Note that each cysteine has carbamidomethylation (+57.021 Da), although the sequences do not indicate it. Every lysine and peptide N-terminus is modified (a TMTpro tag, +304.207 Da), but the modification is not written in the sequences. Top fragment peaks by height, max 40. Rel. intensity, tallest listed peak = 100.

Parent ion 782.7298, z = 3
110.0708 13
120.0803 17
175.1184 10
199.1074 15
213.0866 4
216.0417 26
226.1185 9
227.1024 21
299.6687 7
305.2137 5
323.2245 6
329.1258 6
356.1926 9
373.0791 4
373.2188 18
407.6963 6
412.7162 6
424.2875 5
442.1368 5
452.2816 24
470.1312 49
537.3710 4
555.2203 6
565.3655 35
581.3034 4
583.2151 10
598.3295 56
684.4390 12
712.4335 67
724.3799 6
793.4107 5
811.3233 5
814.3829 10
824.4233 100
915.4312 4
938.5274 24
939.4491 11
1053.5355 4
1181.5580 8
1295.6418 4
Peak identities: 120.08 (imm. F) | 175.12 (y1) | 199.11 (internal PT) | 213.09 (internal DP) | 216.04 (imm. Y(ph)) | 226.12 (internal PQ) | 227.10 (internal PE) | 299.67 (y5++) | 305.21 (cleaved tag) | 356.19 (y3-NH3) | 373.08 (internal EY[+79.9663]) | 373.22 (y3) | 412.72 (y7++) | 424.29 (a1) | 452.28 (b1) | 470.13 (internal PEY[+79.9663]) | 537.37 (a2) | 565.37 (b2) | 581.30 (y5-NH3) | 583.22 (internal PEY[+79.9663]I) | 598.33 (y5) | 684.44 (a3) | 712.43 (b3) | 811.32 (internal PEY[+79.9663]ILD) | 824.42 (y7) | 938.53 (b5) | 939.45 (y8) | 1181.56 (b6)
Best candidate: FLFPEY[+79.9663]ILDPEPQPTR
Assignment confidence: confident
Calculated mass: 2345.1669 Da
Mass error: +0.3 ppm
Explained intensity: 88%
Bonds covered: 10 of 15
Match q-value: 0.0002
Taxon: Homo sapiens

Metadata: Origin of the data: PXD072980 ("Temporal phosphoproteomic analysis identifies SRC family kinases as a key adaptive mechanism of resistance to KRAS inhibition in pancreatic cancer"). The sample was taken from Homo sapiens. Peptides were produced with trypsin as the protease. Acquisition details: instrument Orbitrap Exploris 480, fragmentation HCD.